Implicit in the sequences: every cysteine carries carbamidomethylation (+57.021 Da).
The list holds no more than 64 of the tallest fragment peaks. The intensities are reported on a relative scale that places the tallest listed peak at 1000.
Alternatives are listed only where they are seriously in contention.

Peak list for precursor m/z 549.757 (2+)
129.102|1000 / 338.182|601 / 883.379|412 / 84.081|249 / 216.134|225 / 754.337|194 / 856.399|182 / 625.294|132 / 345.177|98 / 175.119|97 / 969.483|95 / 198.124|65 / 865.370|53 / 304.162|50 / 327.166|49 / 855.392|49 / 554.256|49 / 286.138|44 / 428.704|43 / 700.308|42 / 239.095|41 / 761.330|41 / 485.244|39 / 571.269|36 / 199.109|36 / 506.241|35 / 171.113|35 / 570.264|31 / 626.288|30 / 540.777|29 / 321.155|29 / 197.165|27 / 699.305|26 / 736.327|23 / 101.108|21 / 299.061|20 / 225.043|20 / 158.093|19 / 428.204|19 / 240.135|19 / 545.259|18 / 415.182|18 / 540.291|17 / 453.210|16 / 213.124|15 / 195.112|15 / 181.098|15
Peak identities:
- y1 +R, 175.119
- y2 +Y, 338.182
- y3 +D, 453.210
- y4 +T, 554.256
- y5 +A, 625.294
- y6 +E, 754.337
- y7 +E, 883.379
- y8 2+ +K, 506.241
- b2 +SK, 216.134
- b3 +E, 345.177
- b5 +EA, 545.259
- b7 +TD, 761.330
- y1-NH3, 158.093
- y2-NH3, 321.155
- y6-H2O, 736.327
- y7-H2O, 865.370
- b2-H2O, 198.124
- b2-NH3, 199.109
- b3-H2O, 327.166
- imm(K-NH3), 84.081
- imm(K), 101.108
Sequences that fit:
1. SKEEATDYR, probability 0.99
Formula: C45H71N13O19 | Monoisotopic mass: 1097.4989 Da | Protein match: Aspartyl/glutamyl-tRNA(Asn/Gln) amidotransferase subunit B (gatB, Q0RDI4) | Organism: Frankia alni | Observed mass: 1097.499 Da | Order not fixed by the main ion series: none

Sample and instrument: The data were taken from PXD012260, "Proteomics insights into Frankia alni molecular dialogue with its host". The sample comes from Frankia alni ACN14a. Protease for the digest: trypsin. The peptides were measured on Q Exactive.